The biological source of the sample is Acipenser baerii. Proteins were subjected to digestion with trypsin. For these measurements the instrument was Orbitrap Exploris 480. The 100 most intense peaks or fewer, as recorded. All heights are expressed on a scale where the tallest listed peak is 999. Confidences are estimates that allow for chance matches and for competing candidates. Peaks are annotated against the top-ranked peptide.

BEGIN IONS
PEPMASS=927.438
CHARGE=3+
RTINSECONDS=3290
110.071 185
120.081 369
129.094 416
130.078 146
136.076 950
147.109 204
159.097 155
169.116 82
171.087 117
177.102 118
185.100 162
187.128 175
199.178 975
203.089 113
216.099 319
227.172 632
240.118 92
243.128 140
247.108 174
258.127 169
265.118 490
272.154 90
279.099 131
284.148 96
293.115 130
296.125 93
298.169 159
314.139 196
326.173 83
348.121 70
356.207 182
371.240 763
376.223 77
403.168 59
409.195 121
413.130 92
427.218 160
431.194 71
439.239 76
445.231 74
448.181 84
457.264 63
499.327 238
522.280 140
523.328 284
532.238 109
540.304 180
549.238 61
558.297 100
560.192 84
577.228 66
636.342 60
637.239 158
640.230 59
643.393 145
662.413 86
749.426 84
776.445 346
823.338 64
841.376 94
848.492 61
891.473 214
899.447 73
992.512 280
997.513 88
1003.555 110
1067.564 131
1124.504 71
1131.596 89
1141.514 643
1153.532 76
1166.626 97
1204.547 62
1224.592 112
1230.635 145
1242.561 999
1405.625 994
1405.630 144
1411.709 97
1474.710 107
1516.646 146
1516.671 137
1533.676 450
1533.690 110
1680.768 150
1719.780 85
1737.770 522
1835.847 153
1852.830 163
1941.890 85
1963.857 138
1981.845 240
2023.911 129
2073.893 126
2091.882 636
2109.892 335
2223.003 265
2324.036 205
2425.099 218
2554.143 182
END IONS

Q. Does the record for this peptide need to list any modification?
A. Yes, the peptide bears methylthio (MMTS) blocking on C15.

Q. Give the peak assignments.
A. Imm-F 120.081; Imm-Y 136.076; a_2 199.178; b_2 227.172; internal-YT-18 247.108; internal-YT 265.118; y_3 371.240; internal-LETT 445.231; internal-DGFQ 448.181; b_4 457.264; y_4 499.327; b_5-18 540.304; y_6 776.445; y_7 891.473; y_8 992.512; y_9-17 1124.504; y_9 1141.514; y_19-18(2+) 1153.532; y_20-17(2+) 1204.547; y_10 1242.561; y_11 1405.625; y_12-17 1516.646; y_12 1533.676; y_13 1680.768; y_14-18 1719.780; y_14 1737.770; y_15 1852.830; y_16-18 1963.857; y_16 1981.845; y_17-18 2091.882; y_17 2109.892; y_18 2223.003; y_19 2324.036; y_20 2425.099; y_21 2554.143

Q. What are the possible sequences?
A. LLETTLQEDGFQYTC(mmts)TDNYKPVR
ID confidence: 99%

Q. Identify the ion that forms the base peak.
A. That peak, m/z 1242.561, is y_10: the last 10 residues (TCTDNYKPVR), charge 1+.